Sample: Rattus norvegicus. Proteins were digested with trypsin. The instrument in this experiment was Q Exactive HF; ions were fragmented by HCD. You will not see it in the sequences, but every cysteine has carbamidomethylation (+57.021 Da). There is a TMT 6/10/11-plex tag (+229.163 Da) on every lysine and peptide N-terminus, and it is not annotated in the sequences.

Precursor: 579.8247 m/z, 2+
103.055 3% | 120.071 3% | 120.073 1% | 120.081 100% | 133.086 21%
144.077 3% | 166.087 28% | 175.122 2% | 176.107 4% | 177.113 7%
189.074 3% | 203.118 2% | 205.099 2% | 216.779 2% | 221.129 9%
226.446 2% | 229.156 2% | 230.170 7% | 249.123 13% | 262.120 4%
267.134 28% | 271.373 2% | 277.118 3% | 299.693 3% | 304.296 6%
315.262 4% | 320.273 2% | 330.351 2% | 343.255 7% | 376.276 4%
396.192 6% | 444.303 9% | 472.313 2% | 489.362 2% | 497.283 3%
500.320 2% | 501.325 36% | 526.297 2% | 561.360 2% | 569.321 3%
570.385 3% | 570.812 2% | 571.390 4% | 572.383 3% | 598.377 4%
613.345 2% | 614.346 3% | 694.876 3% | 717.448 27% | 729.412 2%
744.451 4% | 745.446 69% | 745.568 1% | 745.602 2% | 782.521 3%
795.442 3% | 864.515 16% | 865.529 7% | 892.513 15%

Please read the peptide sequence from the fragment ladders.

A neutral mass of 1157.635 Da follows from the precursor at m/z 579.8247 with charge 2+.

b series, read from the N-terminus, beginning at a proton (1.007):
b1 343.255: +342.248 = L/I with the terminal +229.16
b2 444.303: +101.048 = T
b3 501.325: +57.022 = G
b4 598.377: +97.052 = P
b5 745.446: +147.069 = F
b6 892.513: +147.067 = F
From the last b ion up to MH+ less water: 248.12 = a gap that fits F + T (order open)

What the steps support is LTGPFF<gap 248.12>; they leave the rest open. Leu and Ile weigh the same, so both are written L.

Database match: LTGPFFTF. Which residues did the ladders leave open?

TF accounts for the 248.12 gap (calc. 248.116).
Total: 1157.632 Da calculated, 1157.635 Da from the precursor.

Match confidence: 0.99
Ion assignments: Imm-F (120.081), y1 (166.087), intact tag (230.170), y2-H2O (249.123), y2 (267.134), a1 (315.262), b1 (343.255), y3-H2O (396.192), b2 (444.303), b3 (501.325), a4 (570.385), b4 (598.377), a5 (717.448), b5 (745.446), a6 (864.515), b6 (892.513)